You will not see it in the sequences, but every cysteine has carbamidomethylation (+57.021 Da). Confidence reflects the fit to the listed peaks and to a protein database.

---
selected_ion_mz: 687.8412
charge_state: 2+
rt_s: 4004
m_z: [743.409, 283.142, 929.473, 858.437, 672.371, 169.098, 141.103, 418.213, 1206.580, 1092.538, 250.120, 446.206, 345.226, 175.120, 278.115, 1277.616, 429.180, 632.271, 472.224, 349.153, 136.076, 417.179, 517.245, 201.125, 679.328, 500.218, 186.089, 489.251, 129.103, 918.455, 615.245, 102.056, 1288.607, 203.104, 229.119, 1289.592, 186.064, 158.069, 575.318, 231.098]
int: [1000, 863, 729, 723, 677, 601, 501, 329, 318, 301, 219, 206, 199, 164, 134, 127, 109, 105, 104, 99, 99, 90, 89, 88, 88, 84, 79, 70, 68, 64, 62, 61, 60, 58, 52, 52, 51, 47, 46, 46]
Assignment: PANYADAPTEGIR
Posterior probability: 0.99
Monoisotopic mass: 1373.6575 Da
Bond coverage: 10 of 12
Species: Homo sapiens
Precursor neutral mass: 1373.668 Da
Peak annotations: 743.409 y7+; 283.142 b3+; 929.473 y9+; 858.437 y8+; 672.371 y6+; 169.098 b2+; 141.103 a2+; 418.213 a4+; 1206.580 y11+; 1092.538 y10+; 250.120 internal NY-CO; 446.206 b4+; 345.226 y3+; 175.120 y1+; 278.115 internal NY; 1277.616 y12+; 429.180 b4-NH3+; 632.271 b6+; 349.153 internal ANY; 136.076 immonium Y; 517.245 b5+; 679.328 parent-NH3++; 500.218 b5-NH3+; 186.089 internal AN; 489.251 a5+; 615.245 b6-NH3+; 102.056 immonium E; 203.104 internal TE-CO; 575.318 y5+; 231.098 internal TE

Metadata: Origin (species): Homo sapiens. Conditions of this sample: method: Q Exactive, LC-MS/MS. Fragmentation mode: HCD.